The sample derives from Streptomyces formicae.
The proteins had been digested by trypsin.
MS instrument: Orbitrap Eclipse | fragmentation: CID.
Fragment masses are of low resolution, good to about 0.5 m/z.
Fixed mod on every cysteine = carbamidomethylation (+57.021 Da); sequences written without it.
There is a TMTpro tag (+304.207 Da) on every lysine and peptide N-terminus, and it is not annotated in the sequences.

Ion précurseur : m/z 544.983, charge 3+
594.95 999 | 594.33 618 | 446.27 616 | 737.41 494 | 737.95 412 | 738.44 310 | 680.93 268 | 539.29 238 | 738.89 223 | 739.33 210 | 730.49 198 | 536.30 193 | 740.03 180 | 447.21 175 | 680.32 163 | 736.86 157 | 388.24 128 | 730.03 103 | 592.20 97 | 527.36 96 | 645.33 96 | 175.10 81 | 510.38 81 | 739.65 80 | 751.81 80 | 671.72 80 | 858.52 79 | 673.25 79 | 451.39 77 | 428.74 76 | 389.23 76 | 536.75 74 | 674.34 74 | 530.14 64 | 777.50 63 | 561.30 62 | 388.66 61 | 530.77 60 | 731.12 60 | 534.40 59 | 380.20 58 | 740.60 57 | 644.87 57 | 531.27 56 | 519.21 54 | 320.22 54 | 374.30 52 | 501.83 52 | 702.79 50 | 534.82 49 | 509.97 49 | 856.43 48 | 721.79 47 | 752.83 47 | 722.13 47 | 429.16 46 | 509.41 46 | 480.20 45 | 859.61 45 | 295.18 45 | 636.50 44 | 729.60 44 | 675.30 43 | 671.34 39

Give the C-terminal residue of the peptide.
R (arginine).

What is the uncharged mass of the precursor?
First m/z − 1.00728, then × 3: 1631.927 Da.

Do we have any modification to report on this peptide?
Modifications to report: none.

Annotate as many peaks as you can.
175.10 y1 +R, 446.27 y4 +TAV, 858.52 y8, 388.24 b4^2, 594.33 b8^2, 645.33 b9^2 +T, 680.32 b10^2 +A, 730.03 b11^2 +V, 539.29 parent-18^3, 447.21 y4 iso1, 859.61 y8 iso1

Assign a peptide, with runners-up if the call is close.
QRGEALLDTAVR (0.99)